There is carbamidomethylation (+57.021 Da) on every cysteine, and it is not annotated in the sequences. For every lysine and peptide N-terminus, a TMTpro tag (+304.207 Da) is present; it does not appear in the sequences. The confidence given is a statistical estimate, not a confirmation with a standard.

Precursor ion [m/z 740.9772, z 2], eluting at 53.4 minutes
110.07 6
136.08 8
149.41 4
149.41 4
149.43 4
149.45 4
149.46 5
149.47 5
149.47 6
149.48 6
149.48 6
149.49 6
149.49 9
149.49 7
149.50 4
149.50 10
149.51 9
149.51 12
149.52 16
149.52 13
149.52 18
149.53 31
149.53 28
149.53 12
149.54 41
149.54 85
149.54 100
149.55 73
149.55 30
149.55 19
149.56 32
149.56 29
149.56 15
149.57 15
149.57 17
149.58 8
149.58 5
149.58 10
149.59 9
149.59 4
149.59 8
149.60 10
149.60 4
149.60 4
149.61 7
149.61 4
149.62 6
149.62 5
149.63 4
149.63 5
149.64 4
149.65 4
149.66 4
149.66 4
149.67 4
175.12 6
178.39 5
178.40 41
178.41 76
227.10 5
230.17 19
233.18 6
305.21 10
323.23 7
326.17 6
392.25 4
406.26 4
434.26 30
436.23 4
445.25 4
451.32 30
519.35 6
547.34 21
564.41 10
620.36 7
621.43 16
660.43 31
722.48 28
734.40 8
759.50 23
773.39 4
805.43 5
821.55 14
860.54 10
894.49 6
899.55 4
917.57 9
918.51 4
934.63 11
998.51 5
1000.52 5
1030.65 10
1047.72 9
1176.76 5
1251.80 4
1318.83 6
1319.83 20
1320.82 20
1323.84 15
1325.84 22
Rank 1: EILVTGIK 90%
Modifications: only the fixed ones
Molecular formula: C56[13C]14H123N11[15N]4O18
Mass error: -8.3 ppm
Intensity explained: 20%
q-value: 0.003
Source protein: ATP synthase F(1) complex subunit beta, mitochondrial (ATP5F1B, P06576)
Location: 181-188
Organism: Homo sapiens
Measured neutral mass: 1479.940 Da
Residues whose order the peaks leave open: none
Annotated peaks: y1 = 451.32 | y2 = 564.41 | y3 = 621.43 | y4 = 722.48 | y5 = 821.55 | y6 = 934.63 | y7 = 1047.72 | b1 = 434.26 | b2 = 547.34 | b3 = 660.43 | b4 = 759.50 | b5 = 860.54 | b6 = 917.57 | b7 = 1030.65 | b6-H2O = 899.55 | a1 = 406.26 | a2 = 519.35 | intact tag = 305.21

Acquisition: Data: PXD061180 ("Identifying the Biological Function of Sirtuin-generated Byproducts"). The origin of the sample is Homo sapiens. Conditions of this sample: strain: HCT116; material: cell lysate; extract: soluble fraction after 48-58 °C heat gradient; multiplexed treatments: water control, O-acetyl-ADP-ribose, ADP-ribose, nicotinamide, NAD, AMP (1 mM each). Protease for the digest: trypsin. Fragmentation was carried out by HCD, with Orbitrap Fusion Lumos as the instrument.